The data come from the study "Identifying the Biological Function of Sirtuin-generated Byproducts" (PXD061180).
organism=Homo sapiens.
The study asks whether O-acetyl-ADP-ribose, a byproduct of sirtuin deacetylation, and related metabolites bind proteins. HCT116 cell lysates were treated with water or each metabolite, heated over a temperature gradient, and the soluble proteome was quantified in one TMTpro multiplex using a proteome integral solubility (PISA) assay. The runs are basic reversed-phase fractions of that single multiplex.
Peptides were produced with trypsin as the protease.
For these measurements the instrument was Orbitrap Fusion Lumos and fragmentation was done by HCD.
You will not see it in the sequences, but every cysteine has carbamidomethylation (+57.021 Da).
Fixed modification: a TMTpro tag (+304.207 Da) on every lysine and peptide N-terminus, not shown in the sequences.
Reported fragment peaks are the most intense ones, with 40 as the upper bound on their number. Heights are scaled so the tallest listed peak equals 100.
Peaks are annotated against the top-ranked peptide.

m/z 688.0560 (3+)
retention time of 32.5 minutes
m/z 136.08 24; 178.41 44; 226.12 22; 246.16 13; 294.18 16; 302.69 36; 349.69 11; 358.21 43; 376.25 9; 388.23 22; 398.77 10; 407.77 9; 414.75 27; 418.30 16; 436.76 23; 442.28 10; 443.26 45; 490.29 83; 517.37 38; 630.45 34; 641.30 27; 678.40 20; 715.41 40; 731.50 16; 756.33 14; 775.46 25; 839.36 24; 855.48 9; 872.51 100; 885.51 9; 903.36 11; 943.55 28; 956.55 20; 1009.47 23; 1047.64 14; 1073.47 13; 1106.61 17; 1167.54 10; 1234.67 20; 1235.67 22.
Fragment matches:
678.40	y6+
775.46	y7+
388.23	y7++
872.51	y8+
436.76	y8++
943.55	y9+
1106.61	y10+
1234.67	y12+
376.25	b1+
490.29	b2+
715.41	b4+
885.51	b6+
956.55	b7+
855.48	y8-NH3+
226.12	int. PQ
136.08	immonium Y
1235.67	y12+ isotope
Interpretation: ANPQLGAYAPPPHVIGR, 99%
Molecular formula: C88[13C]7H149N25[15N]2O24
Theoretical neutral mass: 2061.1444 Da
Intensity explained: 49%
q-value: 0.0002
Protein match: Apolipoprotein L2 (APOL2, Q9BQE5)
Residues: 232-248
Neutral mass: 2061.146 Da
Order not fixed by the main ion series: P3-Q4, P12-R17